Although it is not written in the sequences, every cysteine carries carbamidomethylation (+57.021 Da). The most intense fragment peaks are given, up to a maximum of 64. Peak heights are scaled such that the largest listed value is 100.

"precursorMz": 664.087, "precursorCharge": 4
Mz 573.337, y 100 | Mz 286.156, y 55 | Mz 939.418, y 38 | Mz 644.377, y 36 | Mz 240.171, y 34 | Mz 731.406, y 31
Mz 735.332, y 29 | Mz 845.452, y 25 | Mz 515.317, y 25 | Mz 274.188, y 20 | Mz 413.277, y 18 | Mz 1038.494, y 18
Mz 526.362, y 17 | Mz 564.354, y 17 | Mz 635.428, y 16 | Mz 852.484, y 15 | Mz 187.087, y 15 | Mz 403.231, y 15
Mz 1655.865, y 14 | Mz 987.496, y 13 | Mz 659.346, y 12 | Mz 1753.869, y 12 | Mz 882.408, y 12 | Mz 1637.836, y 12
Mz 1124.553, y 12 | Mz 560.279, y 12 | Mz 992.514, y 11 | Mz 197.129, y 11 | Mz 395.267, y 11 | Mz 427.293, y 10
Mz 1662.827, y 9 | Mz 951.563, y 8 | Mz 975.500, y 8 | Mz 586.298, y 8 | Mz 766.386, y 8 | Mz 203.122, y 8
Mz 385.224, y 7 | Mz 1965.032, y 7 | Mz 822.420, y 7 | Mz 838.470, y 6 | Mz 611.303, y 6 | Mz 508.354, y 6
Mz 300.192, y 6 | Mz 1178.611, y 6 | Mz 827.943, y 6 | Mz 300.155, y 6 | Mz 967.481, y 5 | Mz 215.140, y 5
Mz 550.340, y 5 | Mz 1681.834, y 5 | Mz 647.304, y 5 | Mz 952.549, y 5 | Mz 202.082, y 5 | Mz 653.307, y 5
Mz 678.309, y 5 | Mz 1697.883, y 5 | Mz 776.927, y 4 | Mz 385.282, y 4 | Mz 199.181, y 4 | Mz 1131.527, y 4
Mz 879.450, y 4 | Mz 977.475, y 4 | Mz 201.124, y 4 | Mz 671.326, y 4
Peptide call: VWVSNPSWPNHK(+43.01)SVFNSAGLEVR, 60%; else something else, 40%
Annotation:
- 274.19: y2 +VR
- 403.23: y3 +E
- 573.34: y5 +GL
- 644.38: y6 +A
- 731.41: y7 +S
- 845.45: y8 +N
- 992.51: y9 +F
- 1178.61: y11 +SV
- 1697.88: y15
- 286.16: b2 +VW
- 385.22: b3 +V
- 586.30: b5 +SN
- 975.50: y9-17
- 977.48: y17-17^2
- 202.08: int. SN
- 300.16: int. GLE

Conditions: Taxon: Enterobacter cloacae. Sample conditions: strain: ATCC 23355; material: cell lysate; extract: streptavidin enrichment of click-labelled proteins. Proteolysis: trypsin. Tandem mass spectra were obtained on Q Exactive Plus. Fragment m/z values are singly charged equivalents where a charge could be assigned, and as recorded otherwise.